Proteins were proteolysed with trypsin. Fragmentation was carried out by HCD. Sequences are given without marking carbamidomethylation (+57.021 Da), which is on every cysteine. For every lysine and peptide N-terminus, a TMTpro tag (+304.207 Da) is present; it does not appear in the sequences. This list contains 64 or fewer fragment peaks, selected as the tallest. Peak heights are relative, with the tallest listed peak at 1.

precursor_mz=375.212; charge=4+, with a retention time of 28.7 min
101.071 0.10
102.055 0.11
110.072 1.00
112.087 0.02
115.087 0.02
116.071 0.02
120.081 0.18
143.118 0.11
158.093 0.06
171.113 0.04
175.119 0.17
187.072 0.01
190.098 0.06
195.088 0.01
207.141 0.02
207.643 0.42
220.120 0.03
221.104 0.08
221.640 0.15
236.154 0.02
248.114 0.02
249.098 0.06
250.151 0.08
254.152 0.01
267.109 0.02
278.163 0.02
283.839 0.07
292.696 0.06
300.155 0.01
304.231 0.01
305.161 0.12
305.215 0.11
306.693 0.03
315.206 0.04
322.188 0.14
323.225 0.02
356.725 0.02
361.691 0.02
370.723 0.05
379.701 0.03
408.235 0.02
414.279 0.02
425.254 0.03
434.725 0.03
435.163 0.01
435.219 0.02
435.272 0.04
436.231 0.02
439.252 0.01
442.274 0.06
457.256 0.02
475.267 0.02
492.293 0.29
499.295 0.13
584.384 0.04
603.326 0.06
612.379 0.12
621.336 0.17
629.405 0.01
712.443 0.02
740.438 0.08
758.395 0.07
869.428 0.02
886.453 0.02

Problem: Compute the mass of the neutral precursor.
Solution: (m/z − 1.00728) × 4 = 1496.819 Da.

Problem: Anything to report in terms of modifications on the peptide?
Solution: Nope.

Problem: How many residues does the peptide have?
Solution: 10 amino acid residues.

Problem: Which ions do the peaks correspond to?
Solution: Q immonium 101.071; E immonium 102.055; H immonium 110.072; R-NH3 immonium 112.087; F immonium 120.081; int(GL-CO) 143.118; y1-NH3 158.093; int(GL) 171.113; y1 175.119; int(EG) 187.072; b1++ 221.640; int(HE-H2O) 249.098; b2++ 250.151; int(HE) 267.109; int(EGI) 300.155; y2-NH3 305.161; tag ion 305.215; b3++ 306.693; y2 322.188; b4++ 370.723; y6++ 379.701; a1 414.279; y7-H2O++ 434.725; y7-NH3++ 435.219; y3 435.272; int(GLQH) 436.231; b5++ 439.252; b1 442.274; y4-NH3 475.267; y4 492.293; b2 499.295; a3 584.384; y5-H2O 603.326; b3 612.379; y5 621.336; a4 712.443; b4 740.438; y6 758.395; y7-NH3 869.428; y7 886.453

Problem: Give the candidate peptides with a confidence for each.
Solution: {"HGLQHEGIFR": "99%"}